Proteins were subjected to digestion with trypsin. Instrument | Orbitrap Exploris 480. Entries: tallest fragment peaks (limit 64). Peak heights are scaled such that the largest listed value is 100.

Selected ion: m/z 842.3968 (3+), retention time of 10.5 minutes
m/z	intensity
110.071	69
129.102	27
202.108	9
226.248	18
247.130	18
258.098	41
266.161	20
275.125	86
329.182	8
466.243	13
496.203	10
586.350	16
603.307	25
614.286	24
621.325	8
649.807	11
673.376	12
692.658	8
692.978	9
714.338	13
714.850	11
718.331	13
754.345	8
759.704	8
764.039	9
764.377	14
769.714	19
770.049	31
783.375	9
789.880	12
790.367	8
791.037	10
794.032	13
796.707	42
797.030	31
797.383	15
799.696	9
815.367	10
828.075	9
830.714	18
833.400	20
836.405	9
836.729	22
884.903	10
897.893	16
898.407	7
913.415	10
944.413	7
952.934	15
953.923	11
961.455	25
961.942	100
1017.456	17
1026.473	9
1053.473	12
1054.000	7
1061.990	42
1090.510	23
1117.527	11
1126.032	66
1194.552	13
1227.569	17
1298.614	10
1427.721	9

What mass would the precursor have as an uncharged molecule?
It comes to 2524.169 Da, via (m/z − 1.00728) × 3.

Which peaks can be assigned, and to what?
m/z 110.07: immonium H
m/z 129.10: y1-18
m/z 247.13: a2
m/z 266.16: internal HK
m/z 275.13: b2
m/z 329.18: internal KAE
m/z 466.24: internal HKAE
m/z 496.20: internal PGPED
m/z 586.35: y4
m/z 603.31: b5
m/z 614.29: y9^2
m/z 649.81: b12^2
m/z 673.38: y5
m/z 714.34: y11^2
m/z 718.33: b13^2
m/z 796.71: y20^3
m/z 833.40: y6
m/z 836.41: precursor-18^3
m/z 836.73: precursor-17^3
m/z 884.90: y14^2
m/z 913.42: y15^2
m/z 952.93: y16-18^2
m/z 961.46: y7
m/z 961.94: y16^2
m/z 1017.46: y17-18^2
m/z 1026.47: y17^2
m/z 1053.47: y18-17^2
m/z 1061.99: y18^2
m/z 1090.51: y8
m/z 1117.53: y19-17^2
m/z 1126.03: y19^2
m/z 1194.55: y20^2
m/z 1227.57: y9
m/z 1298.61: b12

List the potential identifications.
HHKAEPGPEDSLHEQC[+57.0215]SPWRK
Est. probability: 99%